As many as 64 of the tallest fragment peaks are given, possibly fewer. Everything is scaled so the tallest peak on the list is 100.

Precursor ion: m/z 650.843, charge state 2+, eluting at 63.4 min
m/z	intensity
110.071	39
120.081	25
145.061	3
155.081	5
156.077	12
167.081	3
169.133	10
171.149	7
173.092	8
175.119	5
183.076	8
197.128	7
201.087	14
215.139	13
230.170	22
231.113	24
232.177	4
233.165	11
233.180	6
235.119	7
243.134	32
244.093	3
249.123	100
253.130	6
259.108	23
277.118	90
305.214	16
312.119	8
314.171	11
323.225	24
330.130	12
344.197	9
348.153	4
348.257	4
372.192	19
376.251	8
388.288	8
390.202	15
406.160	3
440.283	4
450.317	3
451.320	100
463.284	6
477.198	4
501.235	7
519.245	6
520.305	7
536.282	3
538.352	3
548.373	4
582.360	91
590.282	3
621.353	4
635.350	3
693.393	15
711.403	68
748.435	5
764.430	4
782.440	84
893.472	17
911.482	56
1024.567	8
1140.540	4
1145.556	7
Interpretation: EFIEAEMK[TMTpro] (secure)
Mods: a TMTpro tag on K8 | Elemental formula: C52[13C]7H94N10[15N]2O18S | Cleavages seen: 6 of 7 | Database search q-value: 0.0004 | Order taken from the database: E1-F2
Identified fragments: 120.081 Imm-F | 173.092 int. EA-CO | 183.076 int. EA-H2O | 201.087 int. EA | 215.139 int. IE-CO | 243.134 int. IE | 249.123 a2+ | 259.108 b2-H2O+ | 277.118 b2+ | 305.214 whole tag | 312.119 int. EAE-H2O | 314.171 int. IEA | 330.130 int. EAE | 372.192 b3-H2O+ | 390.202 b3+ | 451.320 y1+ | 501.235 b4-H2O+ | 519.245 b4+ | 582.360 y2+ | 590.282 b5+ | 693.393 y3-H2O+ | 711.403 y3+ | 764.430 y4-H2O+ | 782.440 y4+ | 893.472 y5-H2O+ | 911.482 y5+ | 1024.567 y6+

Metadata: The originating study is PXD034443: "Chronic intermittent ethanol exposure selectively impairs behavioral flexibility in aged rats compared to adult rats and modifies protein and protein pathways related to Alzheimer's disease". The origin of the sample is Rattus norvegicus. Conditions of this sample: material: hippocampus; time: young adult (8 weeks old at start); tmt mix: ethanol gavage and water gavage rats; fraction: 8. Protease: trypsin. Instrument = Q Exactive HF.